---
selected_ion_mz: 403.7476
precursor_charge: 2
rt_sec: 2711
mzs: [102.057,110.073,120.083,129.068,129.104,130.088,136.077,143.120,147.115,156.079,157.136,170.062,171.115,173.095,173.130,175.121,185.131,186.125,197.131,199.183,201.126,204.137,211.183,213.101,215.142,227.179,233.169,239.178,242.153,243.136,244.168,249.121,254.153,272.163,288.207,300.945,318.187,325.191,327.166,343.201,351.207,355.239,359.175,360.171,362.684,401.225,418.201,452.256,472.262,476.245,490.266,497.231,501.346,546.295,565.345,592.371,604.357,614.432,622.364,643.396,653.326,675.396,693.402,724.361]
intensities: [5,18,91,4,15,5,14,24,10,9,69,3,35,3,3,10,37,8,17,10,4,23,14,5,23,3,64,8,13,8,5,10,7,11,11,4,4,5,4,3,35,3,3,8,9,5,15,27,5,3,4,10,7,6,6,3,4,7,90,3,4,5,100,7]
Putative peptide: IAGLTFGK (near certain)
Modified residues: none
Formula: C38H63N9O10
Theoretical neutral mass: 805.4698 Da
Mass error: +13.4 ppm
Explained intensity: 68%
Cleavages seen: 7 of 7
Neutral mass: 805.481 Da
Order not fixed by the main ion series: none
Assignments: 120.083 immonium F; 129.068 int AG; 129.104 y1-18; 130.088 y1-17; 143.120 int GL-28; 147.115 y1; 157.136 a2; 171.115 int GL; 185.131 b2; 186.125 y2-18; 197.131 int LT-18; 204.137 y2; 215.142 int LT; 242.153 b3; 254.153 int GLT-18; 272.163 int GLT; 343.201 int AGLT; 351.207 y3; 355.239 b4; 452.256 y4; 565.345 y5; 604.357 y6-18; 622.364 y6; 675.396 y7-18; 693.402 y7

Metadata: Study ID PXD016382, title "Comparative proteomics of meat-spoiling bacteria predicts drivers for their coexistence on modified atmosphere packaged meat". Sample conditions: material: bacterial cells; medium: meat simulation medium; time: exponential growth phase. Proteolytic enzyme: trypsin. Fragmentation: HCD; instrument: Q Exactive HF-X.